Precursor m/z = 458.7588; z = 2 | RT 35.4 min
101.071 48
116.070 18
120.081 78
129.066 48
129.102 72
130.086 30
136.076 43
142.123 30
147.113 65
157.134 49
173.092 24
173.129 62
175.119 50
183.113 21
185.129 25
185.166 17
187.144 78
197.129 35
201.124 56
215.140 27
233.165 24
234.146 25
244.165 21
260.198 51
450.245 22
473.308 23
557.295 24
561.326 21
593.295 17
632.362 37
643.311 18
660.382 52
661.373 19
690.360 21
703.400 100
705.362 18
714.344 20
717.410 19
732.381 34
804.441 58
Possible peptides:
1) GADTVVNLK, firm, 98%
Mods: none
Molecular formula: C39H69N11O14
Calculated mass: 915.5025 Da
Error: +0.5 ppm
Intensity explained: 24%
Bond coverage: 4 of 8
Precursor neutral mass: 915.503 Da
Ion assignments: 129.102 [y1-H2O], 147.113 [y1], 260.198 [y2], 129.066 [b2], 101.071 [a2], 130.086 [y1-NH3], 473.308 [y4], 450.245 [p-NH3²⁺]

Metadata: enzyme=trypsin. Tandem mass spectra were obtained on Orbitrap Fusion Lumos.